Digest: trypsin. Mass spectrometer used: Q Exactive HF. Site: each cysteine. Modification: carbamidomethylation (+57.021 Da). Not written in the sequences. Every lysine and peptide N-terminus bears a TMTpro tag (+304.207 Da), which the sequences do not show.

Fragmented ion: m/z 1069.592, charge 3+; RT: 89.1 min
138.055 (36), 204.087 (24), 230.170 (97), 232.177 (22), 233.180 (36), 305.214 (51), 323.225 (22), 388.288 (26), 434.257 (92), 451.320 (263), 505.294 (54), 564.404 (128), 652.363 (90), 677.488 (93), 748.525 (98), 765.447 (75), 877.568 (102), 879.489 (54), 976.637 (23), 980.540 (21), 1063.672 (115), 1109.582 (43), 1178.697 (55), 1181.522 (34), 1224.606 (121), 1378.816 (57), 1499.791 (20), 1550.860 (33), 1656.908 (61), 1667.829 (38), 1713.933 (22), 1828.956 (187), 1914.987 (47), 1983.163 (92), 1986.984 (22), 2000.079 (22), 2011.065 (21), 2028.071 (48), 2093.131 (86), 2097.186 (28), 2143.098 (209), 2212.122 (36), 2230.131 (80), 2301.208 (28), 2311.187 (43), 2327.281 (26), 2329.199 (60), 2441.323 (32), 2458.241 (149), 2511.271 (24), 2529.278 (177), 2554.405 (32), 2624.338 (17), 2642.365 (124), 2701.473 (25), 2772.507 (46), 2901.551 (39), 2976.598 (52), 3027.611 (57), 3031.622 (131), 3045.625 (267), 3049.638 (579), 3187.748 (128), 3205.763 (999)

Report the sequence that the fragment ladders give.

Neutral mass 3205.754 Da (precursor m/z 1069.592, 3+).

In the y series, reading runs from the C-terminus and begins at water plus a proton (19.018):
y1 451.320: +432.302 = K(+304.21)
y2 564.404: +113.084 = L/I
y3 677.488: +113.084 = L/I
y4 748.525: +71.037 = A
y5 877.568: +129.043 = E
y6 976.637: +99.069 = V
y7 1063.672: +87.035 = S
y8 1178.697: +115.025 = D
y10 1378.816: +200.119 = a mass that would fit L/I + S, or T + V
y12 1550.860: +172.044 = a mass that would fit D + G
y13 1983.163: +432.303 = K(+304.21)
Gap from the last y ion to MH+: 1223.60 = an unread stretch

Beginning at a proton (1.007), read the b ions from the N-terminus:
b1 434.257: +433.250 = E with the terminal +304.21
b2 505.294: +71.037 = A
b3 652.363: +147.069 = F
b4 765.447: +113.084 = L/I
b5 879.489: +114.042 = N
b6 980.540: +101.051 = T
b7 1109.582: +129.042 = E
b8 1224.606: +115.024 = D
b9 1656.908: +432.302 = K(+304.21)
b10 1713.933: +57.025 = G
b11 1828.956: +115.023 = D

These singly charged ions give only part of the sequence: EAFLNTEDKGD[gap 200.119]DSVEALLK. Any L could be I.

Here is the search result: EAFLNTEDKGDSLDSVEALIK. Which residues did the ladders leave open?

The gap of 200.119 is SL, calculated 200.116.
The whole peptide comes to 3205.754 Da, against 3205.754 measured.

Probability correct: 99%
Fragment matches:
  305.21 intact tag
  434.26 b1
  451.32 y1
  505.29 b2
  564.40 y2
  652.36 b3
  677.49 y3
  748.53 y4
  765.45 b4
  877.57 y5
  879.49 b5
  976.64 y6
  980.54 b6
  1063.67 y7
  1109.58 b7
  1178.70 y8
  1224.61 b8
  1378.82 y10
  1550.86 y12
  1656.91 b9
  1713.93 b10
  1828.96 b11
  1983.16 y13
  2011.07 b13-18